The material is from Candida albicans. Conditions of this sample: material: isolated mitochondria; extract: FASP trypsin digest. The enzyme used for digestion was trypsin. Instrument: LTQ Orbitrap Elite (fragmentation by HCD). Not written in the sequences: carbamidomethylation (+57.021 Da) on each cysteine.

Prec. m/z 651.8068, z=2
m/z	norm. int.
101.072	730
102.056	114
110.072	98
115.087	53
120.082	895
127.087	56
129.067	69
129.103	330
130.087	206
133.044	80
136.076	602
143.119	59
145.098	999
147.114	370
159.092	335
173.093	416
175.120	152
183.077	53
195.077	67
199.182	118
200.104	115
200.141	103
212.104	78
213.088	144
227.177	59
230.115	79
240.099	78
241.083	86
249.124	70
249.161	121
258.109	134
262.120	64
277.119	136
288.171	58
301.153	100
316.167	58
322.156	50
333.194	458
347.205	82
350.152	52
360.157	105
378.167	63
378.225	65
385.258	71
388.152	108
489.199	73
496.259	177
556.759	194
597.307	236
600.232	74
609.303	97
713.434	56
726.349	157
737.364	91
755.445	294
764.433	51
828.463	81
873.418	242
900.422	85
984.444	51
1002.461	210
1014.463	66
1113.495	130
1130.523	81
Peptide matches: {"TAQEFETYWK": 0.99}
Mods: none
Calculated monoisotopic mass: 1301.5928 Da
Backbone bonds with an ion: 8 of 9
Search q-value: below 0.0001
Taxon: Candida albicans
Peak annotations:
  145.10 a2+
  120.08 imm. F
  101.07 imm. Q
  136.08 imm. Y
  333.19 y2+
  173.09 b2+
  147.11 y1+
  159.09 imm. W
  129.10 y1-H2O+
  873.42 y6+
  597.31 y4+
  1002.46 y7+
  130.09 y1-NH3+
  556.76 y8-H2O++
  496.26 y3+
  726.35 y5+
  277.12 internal EF
  258.11 internal QE
  1113.50 y8-NH3+
  200.10 internal AQ
  102.06 imm. E
  360.16 internal FET-H2O
  301.15 b3+
  1130.52 y8+
  230.12 internal QE-CO
  240.10 internal QE-H2O
  249.12 internal EF-CO
  378.17 internal FET
  316.17 y2-NH3+
  350.15 internal YW
  984.44 y7-H2O+
  322.16 internal YW-CO
Likely co-fragmented peptide: AAFNYQFDATR (2+), giving y1+ 175.12, y3+ 347.21, y5+ 609.30, y6+ 737.36, y7+ 900.42, y8+ 1014.46